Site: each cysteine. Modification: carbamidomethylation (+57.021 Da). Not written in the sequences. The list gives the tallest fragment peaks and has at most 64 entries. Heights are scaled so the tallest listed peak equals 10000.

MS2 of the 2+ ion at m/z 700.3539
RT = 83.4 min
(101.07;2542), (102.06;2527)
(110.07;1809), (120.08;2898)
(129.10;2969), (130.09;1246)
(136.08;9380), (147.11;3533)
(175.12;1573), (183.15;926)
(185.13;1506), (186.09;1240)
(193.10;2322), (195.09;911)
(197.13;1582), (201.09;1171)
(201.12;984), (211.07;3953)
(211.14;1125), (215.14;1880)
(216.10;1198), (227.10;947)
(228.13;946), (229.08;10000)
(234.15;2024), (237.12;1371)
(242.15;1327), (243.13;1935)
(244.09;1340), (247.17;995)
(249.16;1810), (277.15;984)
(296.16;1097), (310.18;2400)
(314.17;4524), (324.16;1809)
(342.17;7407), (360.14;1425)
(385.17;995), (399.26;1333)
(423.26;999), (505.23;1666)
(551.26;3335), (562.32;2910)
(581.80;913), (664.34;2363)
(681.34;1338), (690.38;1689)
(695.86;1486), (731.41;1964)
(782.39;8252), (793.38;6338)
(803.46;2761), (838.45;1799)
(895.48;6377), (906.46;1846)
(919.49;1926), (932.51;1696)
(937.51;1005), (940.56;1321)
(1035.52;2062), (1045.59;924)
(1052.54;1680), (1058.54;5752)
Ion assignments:
b2 229.08
imm Y 136.08
y6 782.39
b3 342.17
y7 895.48
y8 1058.54
a3 314.17
b2-H2O 211.07
y1 147.11
y1-H2O 129.10
imm E 102.06
y2 310.18
int(EI) 243.13
int(IT) 215.14
int(LY-CO) 249.16
b3-H2O 324.16
b4 505.23
int(IT-H2O) 197.13
int(TEE) 360.14
y5 681.34
y1-NH3 130.09
a2 201.09
y3 423.26
int(LY) 277.15
Match: (+42.01)-EGLYITEEIYK (99%)
Formula: C65H98N12O22
Calculated mass: 1398.6919 Da
Source protein: Arginase-1 (ARG1, P05089)
Residues: 256-266
Organism: Homo sapiens
Observed mass: 1398.693 Da
Order not fixed by the main ion series: E1-G2

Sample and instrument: The biological source of the sample is Homo sapiens. The sample: strain: A549; material: cells; treatment: TNF-alpha; extract: FLAG-TNF receptor complex pull-down, in-gel digestion; method: SILAC labelling; fraction: 8. Proteins were digested with trypsin. Fragmentation was carried out by HCD.